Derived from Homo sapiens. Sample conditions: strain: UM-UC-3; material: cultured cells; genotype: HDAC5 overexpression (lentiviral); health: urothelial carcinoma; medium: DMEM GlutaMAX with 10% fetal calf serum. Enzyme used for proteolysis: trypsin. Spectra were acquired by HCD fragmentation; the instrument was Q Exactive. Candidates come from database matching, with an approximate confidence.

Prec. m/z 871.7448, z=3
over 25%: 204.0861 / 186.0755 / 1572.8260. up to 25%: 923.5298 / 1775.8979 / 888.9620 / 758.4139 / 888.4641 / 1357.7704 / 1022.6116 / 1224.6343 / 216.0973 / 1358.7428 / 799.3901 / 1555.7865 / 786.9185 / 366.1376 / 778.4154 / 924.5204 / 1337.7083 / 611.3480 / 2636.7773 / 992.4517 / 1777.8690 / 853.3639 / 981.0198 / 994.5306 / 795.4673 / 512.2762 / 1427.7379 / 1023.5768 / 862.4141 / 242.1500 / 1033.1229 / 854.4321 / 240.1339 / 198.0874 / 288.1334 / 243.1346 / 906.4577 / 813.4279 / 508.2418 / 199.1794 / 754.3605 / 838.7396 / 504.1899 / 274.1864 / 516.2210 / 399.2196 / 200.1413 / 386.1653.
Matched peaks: 186.0755 -> oxonium HexNAc-H2O, 198.0874 -> b2-H2O, 204.0861 -> oxonium HexNAc, 216.0973 -> b2, 366.1376 -> oxonium HexHexNAc, 386.1653 -> b4-H2O, 512.2762 -> y4, 611.3480 -> y5, 786.9185 -> Y0++, 795.4673 -> y7, 888.4641 -> Y1++, 888.9620 -> Y1++ iso1, 923.5298 -> y8, 1022.6116 -> y9, 1357.7704 -> y12, 1572.8260 -> Y0, 1775.8979 -> Y1
Top hit: TNSTFVQALVEHVK, glycosylated (about 1038 Da of glycan, composition uncertain), taking the precursor as the M+2 isotope peak
Certainty: 90%